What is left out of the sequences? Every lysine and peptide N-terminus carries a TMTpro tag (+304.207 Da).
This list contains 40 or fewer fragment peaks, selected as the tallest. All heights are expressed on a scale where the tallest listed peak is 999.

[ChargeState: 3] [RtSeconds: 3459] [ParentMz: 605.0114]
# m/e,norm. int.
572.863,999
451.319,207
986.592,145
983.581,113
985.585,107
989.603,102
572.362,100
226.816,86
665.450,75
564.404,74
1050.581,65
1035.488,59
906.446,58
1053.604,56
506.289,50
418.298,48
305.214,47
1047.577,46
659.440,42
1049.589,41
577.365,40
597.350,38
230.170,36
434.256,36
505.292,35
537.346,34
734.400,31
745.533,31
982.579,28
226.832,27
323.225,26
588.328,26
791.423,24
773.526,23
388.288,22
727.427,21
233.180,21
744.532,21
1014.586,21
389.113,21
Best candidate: Q(deam)ATQGDELTIK
Match probability: 0.99
Modified residues: deamidation on Q1
Calculated monoisotopic mass: 1812.0126 Da
Precursor mass error: -0.1 ppm
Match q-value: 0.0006
Precursor neutral mass: 1812.012 Da
Order taken from the database: T3-Q4
What each peak is:
- 451.319: y1
- 665.450: y3
- 564.404: y2
- 1035.488: b7
- 906.446: b6
- 305.214: whole tag
- 434.256: b1
- 505.292: b2
- 734.400: b4
- 588.328: b3-H2O
- 791.423: b5

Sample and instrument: Digestion of the proteins employed trypsin. The data come from Orbitrap Fusion Lumos.